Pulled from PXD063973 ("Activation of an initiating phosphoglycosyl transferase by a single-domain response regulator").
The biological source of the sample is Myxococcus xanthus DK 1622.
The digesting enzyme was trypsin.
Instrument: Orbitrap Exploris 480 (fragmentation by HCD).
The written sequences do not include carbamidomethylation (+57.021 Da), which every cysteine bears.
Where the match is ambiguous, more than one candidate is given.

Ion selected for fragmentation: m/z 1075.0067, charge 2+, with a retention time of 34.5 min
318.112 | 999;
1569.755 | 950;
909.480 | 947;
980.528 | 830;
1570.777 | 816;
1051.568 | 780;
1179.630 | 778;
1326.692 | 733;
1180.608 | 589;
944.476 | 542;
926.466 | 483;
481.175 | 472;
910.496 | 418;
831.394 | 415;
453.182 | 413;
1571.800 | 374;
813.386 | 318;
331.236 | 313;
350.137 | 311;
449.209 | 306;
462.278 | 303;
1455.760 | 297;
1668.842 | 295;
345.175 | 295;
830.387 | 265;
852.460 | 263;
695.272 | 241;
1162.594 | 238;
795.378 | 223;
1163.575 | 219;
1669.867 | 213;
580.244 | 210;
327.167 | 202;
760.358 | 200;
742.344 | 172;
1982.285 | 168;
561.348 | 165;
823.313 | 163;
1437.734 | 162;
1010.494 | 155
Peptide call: MDAYVDQFQAAGGSFVMLAK - very high, 99%
Formula: C96H145N23O29S2; Precursor error: -1.5 ppm; Matched intensity: 59%; Bonds covered: 13 of 19; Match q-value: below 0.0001; Protein match: Fumarate hydratase class I (fumB, Q1D7K8); Organism: Myxococcus xanthus; Observed mass: 2147.999 Da; Residues the ladder does not order: M1-A3, G13-F15, L18-K20
Annotation: b3 = 318.11 | y3 = 331.24 | internal DAY = 350.14 | a4 = 453.18 | y4 = 462.28 | b4 = 481.18 | y5 = 561.35 | b5 = 580.24 | b6 = 695.27 | b7 = 823.31 | y8 = 852.46 | y9 = 909.48 | y10 = 980.53 | y11 = 1051.57 | y12-NH3 = 1162.59 | y12 = 1179.63 | y13 = 1326.69 | y14-NH3 = 1437.73 | y15 = 1569.76 | y16 = 1668.84